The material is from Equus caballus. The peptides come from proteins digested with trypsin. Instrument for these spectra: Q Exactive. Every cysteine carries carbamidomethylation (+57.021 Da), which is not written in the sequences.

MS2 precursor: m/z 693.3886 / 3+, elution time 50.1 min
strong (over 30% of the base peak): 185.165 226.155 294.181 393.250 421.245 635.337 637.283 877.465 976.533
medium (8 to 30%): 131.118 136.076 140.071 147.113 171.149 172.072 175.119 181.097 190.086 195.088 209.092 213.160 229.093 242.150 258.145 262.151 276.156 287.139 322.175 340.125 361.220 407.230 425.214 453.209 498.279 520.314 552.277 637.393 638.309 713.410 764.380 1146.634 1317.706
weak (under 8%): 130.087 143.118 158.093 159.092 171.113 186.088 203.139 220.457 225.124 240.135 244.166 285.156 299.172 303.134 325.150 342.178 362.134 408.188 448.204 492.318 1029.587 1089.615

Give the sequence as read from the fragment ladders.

The precursor ion at m/z 693.3886 carries charge 3+, so its neutral mass is 2077.144 Da.

y series | from C-terminus | start H2O + H+ (19.018):
y1 175.119: +156.101 = R
y2 262.151: +87.032 = S
y3 361.220: +99.069 = V
y4 498.279: +137.059 = H
y5 635.337: +137.058 = H
y6 764.380: +129.043 = E
y7 877.465: +113.085 = L/I
y8 976.533: +99.068 = V
y9 1089.615: +113.082 = L/I
y10 1146.634: +57.019 = G
y12 1317.706: +171.072 = a mass that would fit G + N
Spacing between the final y ion and MH+: 760.45 = an unassigned stretch

b ions in order from the N-terminus, measured from a proton (1.007):
b2 209.092: +208.085 = a mass that would fit A + H
b3 322.175: +113.083 = L/I
b4 421.245: +99.070 = V
b5 520.314: +99.069 = V

Between the cleavages of b 520.314 and y 1317.706, by the precursor mass: 241.14 = a mass that would fit L/I + Q

These singly charged ions give only part of the sequence: <208.085>LVV<241.14><171.072>GLVLEHHVSR. Read L as L or I.

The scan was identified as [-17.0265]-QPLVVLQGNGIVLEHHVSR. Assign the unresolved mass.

[-17.0265]-QP accounts for the 208.085 gap (calc. 208.085).
LQ accounts for the 241.14 gap (calc. 241.143).
GN accounts for the 171.072 gap (calc. 171.064).
Its calculated mass is 2077.143 Da, and the precursor gives 2077.144.

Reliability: near certain, 99%
Interpreted peaks:
158.093	y1-NH3
175.119	y1
181.097	a2
209.092	b2
229.093	int GNG
262.151	y2
285.156	int NGI
294.181	a3
299.172	int LQG
322.175	b3
342.178	int GNGI
361.220	y3
393.250	a4
421.245	b4
492.318	a5
498.279	y4
520.314	b5
635.337	y5
764.380	y6
877.465	y7
976.533	y8
1089.615	y9
1146.634	y10
1317.706	y12